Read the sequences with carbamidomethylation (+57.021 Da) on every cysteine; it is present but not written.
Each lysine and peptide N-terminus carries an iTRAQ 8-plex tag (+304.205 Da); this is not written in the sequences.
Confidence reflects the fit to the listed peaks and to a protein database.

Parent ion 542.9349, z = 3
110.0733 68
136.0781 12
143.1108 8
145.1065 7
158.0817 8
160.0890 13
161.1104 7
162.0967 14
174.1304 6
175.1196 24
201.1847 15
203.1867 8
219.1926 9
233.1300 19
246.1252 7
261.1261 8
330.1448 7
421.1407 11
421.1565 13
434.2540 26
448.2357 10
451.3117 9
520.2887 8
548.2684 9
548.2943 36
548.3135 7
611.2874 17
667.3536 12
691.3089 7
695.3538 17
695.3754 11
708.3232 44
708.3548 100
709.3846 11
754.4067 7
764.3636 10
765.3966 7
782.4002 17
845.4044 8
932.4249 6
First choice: ENFSHPYCLR
Posterior probability: 99%
PTMs: only the fixed ones | Monoisotopic mass: 1625.7927 Da | Precursor mass error: -6.0 ppm | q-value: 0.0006 | Protein match: Unconventional myosin-XV-like domain-containing protein (A0ABI8AMS3) | Location: 436-445 | Species: Felis catus | Observed mass: 1625.783 Da | Stretches of unproven order: C8-L9
Assigned peaks:
y5: 708.35
imm. H: 110.07
b2: 548.29
b1: 434.25
y1: 175.12
b4: 782.40
y4: 611.29
internal PYC: 421.16
imm. Y: 136.08
b3: 695.38
y3: 448.24
y6: 845.40
a4: 754.41
y7: 932.42

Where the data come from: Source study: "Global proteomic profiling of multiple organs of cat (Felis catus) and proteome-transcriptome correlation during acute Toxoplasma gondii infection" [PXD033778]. The sample was prepared from Felis catus. Conditions of this sample: time: 7 days post-infection. Proteins were digested with trypsin. Source instrument: TripleTOF 5600.